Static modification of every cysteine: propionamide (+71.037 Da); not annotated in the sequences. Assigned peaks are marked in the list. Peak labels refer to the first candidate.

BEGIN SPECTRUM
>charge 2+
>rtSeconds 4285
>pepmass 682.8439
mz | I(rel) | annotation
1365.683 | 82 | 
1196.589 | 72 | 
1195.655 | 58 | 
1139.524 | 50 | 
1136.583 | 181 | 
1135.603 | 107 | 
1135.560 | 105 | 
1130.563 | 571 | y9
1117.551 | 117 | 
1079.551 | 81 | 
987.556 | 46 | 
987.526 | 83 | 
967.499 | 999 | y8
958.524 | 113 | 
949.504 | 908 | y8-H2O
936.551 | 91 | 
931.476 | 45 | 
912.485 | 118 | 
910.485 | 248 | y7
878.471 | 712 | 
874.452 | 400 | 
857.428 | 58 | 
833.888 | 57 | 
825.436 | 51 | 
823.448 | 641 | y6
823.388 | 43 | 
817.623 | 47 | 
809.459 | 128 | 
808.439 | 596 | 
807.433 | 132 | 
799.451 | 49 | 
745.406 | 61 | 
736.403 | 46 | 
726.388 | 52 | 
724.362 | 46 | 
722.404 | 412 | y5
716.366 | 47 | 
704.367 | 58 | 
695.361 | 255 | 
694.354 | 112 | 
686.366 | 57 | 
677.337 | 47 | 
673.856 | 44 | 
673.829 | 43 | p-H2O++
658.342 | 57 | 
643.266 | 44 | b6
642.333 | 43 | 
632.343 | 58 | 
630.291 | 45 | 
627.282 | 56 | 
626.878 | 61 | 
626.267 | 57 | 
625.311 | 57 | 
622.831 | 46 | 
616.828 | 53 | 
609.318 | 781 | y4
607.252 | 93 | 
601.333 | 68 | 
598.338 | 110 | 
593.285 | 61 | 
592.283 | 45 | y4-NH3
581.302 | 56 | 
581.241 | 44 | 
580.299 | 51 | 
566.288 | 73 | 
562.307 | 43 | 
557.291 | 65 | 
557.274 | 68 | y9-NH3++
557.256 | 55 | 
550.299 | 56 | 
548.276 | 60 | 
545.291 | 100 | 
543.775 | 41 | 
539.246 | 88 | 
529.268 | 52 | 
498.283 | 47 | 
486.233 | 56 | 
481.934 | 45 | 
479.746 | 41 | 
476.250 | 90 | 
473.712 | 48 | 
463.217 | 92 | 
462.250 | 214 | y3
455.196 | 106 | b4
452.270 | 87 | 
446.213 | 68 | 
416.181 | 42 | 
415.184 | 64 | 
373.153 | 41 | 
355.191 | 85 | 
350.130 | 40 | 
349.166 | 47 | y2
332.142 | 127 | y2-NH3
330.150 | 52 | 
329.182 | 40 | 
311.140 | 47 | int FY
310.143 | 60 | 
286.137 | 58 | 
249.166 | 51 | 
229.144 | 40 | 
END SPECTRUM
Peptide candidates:
1) SFYGSTLFLCR (0.99)
PTMs: only the fixed ones; Chemical formula: C63H93N15O17S; Calculated mass: 1363.6595 Da; Error: +10.1 ppm; Bond coverage: 8 of 10; Source protein: Fatty acid synthase (FASN, P49327); Neutral mass: 1363.673 Da

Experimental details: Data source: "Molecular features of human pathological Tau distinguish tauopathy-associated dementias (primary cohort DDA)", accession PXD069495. The sample was obtained from Homo sapiens. Sample details: material: cerebral cortex; clinical group: chronic traumatic encephalopathy; extract: sarkosyl-insoluble fraction. The digest was prepared with trypsin. Acquired on timsTOF Pro.